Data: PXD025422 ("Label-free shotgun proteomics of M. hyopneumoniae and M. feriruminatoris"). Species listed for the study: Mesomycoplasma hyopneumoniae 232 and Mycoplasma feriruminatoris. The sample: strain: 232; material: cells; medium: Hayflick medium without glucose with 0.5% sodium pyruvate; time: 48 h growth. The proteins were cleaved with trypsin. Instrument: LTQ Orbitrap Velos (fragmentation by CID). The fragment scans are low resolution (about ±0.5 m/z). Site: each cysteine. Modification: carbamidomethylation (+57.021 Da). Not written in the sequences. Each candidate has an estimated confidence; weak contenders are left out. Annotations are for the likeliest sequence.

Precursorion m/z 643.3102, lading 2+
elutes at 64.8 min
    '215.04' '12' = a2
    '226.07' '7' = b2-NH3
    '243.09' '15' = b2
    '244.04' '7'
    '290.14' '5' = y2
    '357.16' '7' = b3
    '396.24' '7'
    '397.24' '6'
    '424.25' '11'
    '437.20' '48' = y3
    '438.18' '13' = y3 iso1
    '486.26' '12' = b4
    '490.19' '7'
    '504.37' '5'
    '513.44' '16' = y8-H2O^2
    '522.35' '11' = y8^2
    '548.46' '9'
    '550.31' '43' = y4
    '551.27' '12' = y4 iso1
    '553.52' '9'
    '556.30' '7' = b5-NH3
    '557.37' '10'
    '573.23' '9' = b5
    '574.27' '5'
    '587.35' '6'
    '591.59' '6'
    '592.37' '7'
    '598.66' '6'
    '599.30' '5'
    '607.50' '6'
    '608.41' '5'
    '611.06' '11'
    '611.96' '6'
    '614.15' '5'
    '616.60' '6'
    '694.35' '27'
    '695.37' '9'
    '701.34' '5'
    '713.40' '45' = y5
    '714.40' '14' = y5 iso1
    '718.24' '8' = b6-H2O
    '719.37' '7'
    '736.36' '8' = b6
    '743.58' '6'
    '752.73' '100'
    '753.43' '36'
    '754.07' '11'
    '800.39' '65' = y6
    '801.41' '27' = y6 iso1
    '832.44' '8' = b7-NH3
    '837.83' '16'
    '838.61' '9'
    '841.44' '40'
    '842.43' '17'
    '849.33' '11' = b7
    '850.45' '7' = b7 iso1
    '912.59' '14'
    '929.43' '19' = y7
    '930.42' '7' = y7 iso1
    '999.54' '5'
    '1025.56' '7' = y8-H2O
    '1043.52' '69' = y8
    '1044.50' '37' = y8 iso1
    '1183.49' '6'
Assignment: LENESYIFDR
Probability: 99%
Modifications: none; Theoretical neutral mass: 1284.5986 Da; Backbone bonds with an ion: 7 of 9; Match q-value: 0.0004; Protein: Large ribosomal subunit protein uL18 (rplR, Q601J8); Location: 89-98; Measured neutral mass: 1284.606 Da; Peptide ends: one end was not made by the enzyme